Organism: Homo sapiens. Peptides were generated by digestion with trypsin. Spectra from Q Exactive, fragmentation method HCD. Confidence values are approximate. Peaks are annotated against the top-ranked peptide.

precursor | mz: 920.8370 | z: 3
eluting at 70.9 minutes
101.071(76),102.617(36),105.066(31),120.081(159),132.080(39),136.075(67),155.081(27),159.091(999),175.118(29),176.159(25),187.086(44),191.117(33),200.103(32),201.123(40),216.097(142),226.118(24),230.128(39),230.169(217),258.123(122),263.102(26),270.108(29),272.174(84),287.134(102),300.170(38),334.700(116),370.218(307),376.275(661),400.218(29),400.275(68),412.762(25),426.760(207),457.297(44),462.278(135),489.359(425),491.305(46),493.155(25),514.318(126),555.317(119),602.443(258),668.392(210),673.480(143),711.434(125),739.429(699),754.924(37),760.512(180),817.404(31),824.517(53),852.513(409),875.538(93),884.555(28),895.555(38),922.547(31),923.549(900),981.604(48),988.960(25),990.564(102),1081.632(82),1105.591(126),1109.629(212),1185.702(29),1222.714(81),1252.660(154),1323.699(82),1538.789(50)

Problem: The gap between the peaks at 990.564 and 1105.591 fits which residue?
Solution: It works out to 115.027, which fits aspartate (D) (residue mass 115.027).

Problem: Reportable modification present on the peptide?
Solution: Yes, record a TMT 6/10/11-plex tag on the N-terminus and a TMT 6/10/11-plex tag on K23.

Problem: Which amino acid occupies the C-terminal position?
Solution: K (lysine).

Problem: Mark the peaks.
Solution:
376.275  y1
489.359  y2
602.443  y3
673.480  y4
760.512  y5
875.538  y6
990.564  y7
1105.591  y8
1252.660  y9
1323.699  y10
1538.789  y12
400.275  b2
457.297  b3
514.318  b4
668.392  b6
739.429  b7
852.513  b8
923.549  b9
1109.629  b10
1222.714  b11
711.434  a7
824.517  a8
895.555  a9
1081.632  a10
155.081  int(GP)
200.103  int(QA)
201.123  int(IS)
216.097  int(SQ)
226.118  int(PGA)
230.128  int(AW-CO)
258.123  int(AW)
263.102  int(FD)
272.174  int(WI-CO)
287.134  int(SQA)
300.170  int(WI)
400.218  int(ISQA)
493.155  int(FDDD)
101.071  immonium Q
120.081  immonium F
159.091  immonium W
230.169  cleaved tag

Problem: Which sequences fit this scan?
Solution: [TMT6plex]-GLGGPGAIAWISQAFDDDSALLK[TMT6plex] - firm, 99%